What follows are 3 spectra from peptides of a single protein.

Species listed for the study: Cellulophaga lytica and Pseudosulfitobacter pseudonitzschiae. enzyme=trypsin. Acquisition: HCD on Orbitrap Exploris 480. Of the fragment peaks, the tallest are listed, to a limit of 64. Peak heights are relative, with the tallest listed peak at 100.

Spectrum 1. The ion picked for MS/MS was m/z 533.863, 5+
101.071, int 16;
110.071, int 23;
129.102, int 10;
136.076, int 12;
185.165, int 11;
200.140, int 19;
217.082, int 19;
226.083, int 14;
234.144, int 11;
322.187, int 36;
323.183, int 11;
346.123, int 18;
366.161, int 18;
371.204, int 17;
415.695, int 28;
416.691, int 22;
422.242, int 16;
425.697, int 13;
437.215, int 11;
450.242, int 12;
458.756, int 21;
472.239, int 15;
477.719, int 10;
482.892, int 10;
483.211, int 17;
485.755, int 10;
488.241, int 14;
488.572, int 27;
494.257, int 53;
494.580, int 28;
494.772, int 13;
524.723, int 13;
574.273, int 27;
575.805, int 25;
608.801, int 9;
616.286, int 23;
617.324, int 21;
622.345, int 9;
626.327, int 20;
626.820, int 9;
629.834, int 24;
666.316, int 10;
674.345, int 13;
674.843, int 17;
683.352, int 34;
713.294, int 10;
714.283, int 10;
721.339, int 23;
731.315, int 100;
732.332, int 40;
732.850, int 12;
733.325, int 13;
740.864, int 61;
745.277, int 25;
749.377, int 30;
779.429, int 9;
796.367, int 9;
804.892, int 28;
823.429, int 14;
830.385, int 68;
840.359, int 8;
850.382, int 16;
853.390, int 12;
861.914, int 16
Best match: KGHLETIHAYTNDQNLVDNMHSK - firm, 99%
Peak identities: 731.315 [y6], 830.385 [y7], 740.864 [b13++], 683.352 [b12++], 415.695 [y7++], 804.892 [b14++], 575.805 [b10++], 110.071 [imm H], 616.286 [y5], 617.324 [b11-H2O++], 458.756 [b8++], 626.327 [b11++], 366.161 [y6++], 674.843 [b12-NH3++], 371.204 [y3], 861.914 [b15++], 101.071 [imm Q], 472.239 [y8++], 674.345 [b12-H2O++], 853.390 [b15-NH3++], 450.242 [b8-NH3++], 136.076 [imm Y], 234.144 [y2], 323.183 [b3], 714.283 [y6-NH3], 129.102 [y1-H2O], 485.755 [b9-NH3++]
Apparently also in the isolation window: TDEFHDFR, 2+, precursor 533.73. Ions: 217.082 [b2], 322.187 [y2], 346.123 [b3], 437.215 [y3], 574.273 [y4], 721.339 [y5], 745.277 [b6], 850.382 [y6]

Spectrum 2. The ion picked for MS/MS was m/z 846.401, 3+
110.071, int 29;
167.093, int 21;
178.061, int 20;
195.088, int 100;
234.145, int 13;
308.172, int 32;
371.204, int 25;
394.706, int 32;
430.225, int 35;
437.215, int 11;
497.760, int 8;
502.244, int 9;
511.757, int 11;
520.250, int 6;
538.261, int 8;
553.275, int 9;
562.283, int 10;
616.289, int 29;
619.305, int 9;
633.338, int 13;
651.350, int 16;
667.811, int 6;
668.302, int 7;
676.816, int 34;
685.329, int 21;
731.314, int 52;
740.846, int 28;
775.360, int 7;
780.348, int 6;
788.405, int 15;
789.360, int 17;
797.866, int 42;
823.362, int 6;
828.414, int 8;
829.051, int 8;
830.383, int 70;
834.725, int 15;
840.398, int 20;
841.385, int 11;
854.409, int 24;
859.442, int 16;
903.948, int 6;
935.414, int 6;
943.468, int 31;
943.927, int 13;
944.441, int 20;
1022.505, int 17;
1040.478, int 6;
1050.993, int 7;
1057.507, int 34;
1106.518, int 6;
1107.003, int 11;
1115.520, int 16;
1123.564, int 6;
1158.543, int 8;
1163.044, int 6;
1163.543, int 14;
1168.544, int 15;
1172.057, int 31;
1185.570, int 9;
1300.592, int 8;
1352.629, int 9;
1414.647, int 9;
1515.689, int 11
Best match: GHLETIHAYTNDQNLVDNMHSK - firm, 99%
Peak identities: 195.088 [b2], 830.383 [y7], 731.314 [y6], 797.866 [b14++], 430.225 [b8++], 676.816 [b12++], 1057.507 [y9], 394.706 [b7++], 308.172 [b3], 1172.057 [y20++], 943.468 [y8], 110.071 [imm H], 616.289 [y5], 740.846 [b13++], 371.204 [y3], 854.409 [b15++], 167.093 [a2], 840.398 [precursor-H2O+++], 789.360 [b14-NH3++], 1022.505 [b9], 1115.520 [y19++], 651.350 [b6], 859.442 [b8], 1168.544 [y10-NH3], 788.405 [b7], 1163.543 [y20-NH3++], 943.927 [y16++], 234.145 [y2], 633.338 [b6-H2O], 511.757 [b9++], 1515.689 [y13], 1107.003 [y19-NH3++], 437.215 [b4], 562.283 [b10++], 1414.647 [y12], 502.244 [y4], 1352.629 [b12], 1185.570 [y10], 619.305 [b11++], 553.275 [b10-H2O++], 1300.592 [y11], 538.261 [b5], 668.302 [b12-NH3++], 1050.993 [y18++], 520.250 [b5-H2O], 1123.564 [b10], 1106.518 [y19-H2O++], 903.948 [b16++], 935.414 [y16-NH3++], 1163.044 [y20-H2O++], 667.811 [b12-H2O++], 1040.478 [y9-NH3]

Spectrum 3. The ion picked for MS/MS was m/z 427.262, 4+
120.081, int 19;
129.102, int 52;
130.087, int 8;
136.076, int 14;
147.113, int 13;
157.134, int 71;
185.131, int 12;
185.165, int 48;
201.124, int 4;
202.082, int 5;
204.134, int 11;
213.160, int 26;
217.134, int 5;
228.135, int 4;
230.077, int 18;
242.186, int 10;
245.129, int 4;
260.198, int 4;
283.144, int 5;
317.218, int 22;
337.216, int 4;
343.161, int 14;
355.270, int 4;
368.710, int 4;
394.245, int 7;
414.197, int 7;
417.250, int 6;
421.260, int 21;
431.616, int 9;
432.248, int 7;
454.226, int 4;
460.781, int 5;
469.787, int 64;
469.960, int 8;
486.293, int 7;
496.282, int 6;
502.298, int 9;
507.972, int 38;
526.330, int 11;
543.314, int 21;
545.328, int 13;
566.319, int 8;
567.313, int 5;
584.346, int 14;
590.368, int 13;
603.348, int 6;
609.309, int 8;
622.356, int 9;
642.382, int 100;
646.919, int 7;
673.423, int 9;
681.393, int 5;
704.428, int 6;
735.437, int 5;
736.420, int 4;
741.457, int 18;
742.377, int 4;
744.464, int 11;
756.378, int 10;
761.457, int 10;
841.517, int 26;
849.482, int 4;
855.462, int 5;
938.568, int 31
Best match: AINDIKLPPAKLDIGK - firm, 99%
Peak identities: 157.134 [a2], 469.787 [y9++], 129.102 [y1-H2O], 507.972 [y14+++], 938.568 [y9], 841.517 [y8], 317.218 [y3], 421.260 [y8++], 230.077 [internal ND], 343.161 [internal IND], 545.328 [y5], 590.368 [y11++], 147.113 [y1], 185.131 [b2], 744.464 [y7], 526.330 [y10++], 204.134 [y2], 242.186 [internal IK], 761.457 [y14++], 673.423 [y6], 622.356 [internal PPAKLD], 431.616 [y12+++], 130.087 [y1-NH3], 469.960 [y13+++], 394.245 [internal PPAK], 432.248 [y4], 414.197 [b4], 646.919 [y12++], 704.428 [y13++], 460.781 [y9-H2O++], 202.082 [internal ND-CO], 337.216 [y6++], 355.270 [internal IKL], 228.135 [internal IN]

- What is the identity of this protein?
  Glyceraldehyde-3-phosphate dehydrogenase, type I (Celly_0009, F0REQ2, Cellulophaga lytica).

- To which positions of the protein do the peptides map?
  AINDIKLPPAKLDIGK (80-95), KGHLETIHAYTNDQNLVDNMHSK (312-334), GHLETIHAYTNDQNLVDNMHSK (313-334).

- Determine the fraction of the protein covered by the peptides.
  Coverage = 39/482 residues = 8%.